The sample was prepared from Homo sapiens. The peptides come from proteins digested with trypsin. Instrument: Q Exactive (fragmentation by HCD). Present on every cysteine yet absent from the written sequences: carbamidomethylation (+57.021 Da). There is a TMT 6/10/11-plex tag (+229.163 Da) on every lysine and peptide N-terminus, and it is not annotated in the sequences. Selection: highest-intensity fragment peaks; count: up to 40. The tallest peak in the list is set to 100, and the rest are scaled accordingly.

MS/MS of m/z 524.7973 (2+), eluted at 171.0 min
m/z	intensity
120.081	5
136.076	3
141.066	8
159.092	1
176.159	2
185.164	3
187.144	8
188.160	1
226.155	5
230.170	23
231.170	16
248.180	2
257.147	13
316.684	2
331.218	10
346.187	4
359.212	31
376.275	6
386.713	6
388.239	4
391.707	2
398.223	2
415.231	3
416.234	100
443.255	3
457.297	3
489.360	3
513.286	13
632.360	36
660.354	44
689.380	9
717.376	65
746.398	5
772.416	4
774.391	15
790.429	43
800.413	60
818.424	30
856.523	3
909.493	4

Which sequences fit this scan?
#1 EGPFGTLV	99%

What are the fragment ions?
120.081 (imm. F); 230.170 (whole tag); 231.170 (y(2)); 331.218 (a(1)); 359.212 (b(1)); 388.239 (a(2)); 398.223 (b(2)-H2O); 416.234 (b(2)); 513.286 (b(3)); 632.360 (a(4)); 660.354 (b(4)); 689.380 (a(5)); 717.376 (b(5)); 790.429 (a(6)); 800.413 (b(6)-H2O); 818.424 (b(6))

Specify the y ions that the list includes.
y2.

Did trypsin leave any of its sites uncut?
No missed cleavages.

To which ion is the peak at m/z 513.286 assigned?
m/z 513.286 is due to b(3), that is, the first 3 residues (EGP), charge 1+.